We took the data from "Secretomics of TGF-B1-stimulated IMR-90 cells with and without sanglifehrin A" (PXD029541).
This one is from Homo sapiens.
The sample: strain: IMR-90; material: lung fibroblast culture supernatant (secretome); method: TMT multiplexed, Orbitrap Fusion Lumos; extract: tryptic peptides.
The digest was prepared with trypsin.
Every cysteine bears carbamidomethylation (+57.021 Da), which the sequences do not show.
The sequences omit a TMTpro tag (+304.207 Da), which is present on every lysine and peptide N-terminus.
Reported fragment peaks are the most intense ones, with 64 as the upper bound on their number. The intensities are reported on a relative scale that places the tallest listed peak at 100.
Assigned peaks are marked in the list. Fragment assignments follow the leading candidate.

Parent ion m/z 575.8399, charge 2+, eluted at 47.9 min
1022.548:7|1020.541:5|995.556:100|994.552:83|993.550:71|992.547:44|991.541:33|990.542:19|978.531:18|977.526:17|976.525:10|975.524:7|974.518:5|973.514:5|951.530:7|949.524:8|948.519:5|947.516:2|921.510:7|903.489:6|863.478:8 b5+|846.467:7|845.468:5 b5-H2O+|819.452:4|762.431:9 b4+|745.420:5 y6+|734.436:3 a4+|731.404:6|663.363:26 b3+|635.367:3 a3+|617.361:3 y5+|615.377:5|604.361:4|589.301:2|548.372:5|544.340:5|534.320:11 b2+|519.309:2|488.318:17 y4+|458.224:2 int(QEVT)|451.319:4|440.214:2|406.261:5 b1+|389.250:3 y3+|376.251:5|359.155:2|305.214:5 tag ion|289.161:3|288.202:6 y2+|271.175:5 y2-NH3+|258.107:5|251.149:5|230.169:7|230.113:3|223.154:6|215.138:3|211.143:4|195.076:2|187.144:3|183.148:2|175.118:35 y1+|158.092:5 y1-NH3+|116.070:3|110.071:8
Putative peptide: TQEVTLR (99%)
Calculated mass: 1149.6678 Da
Share of listed intensity explained: 22%
Bonds covered: 6 of 6
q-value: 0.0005
Protein match: Peroxidasin homolog (PXDN, Q92626)
Position in protein: 328-334
Organism: Homo sapiens
Precursor neutral mass: 1149.665 Da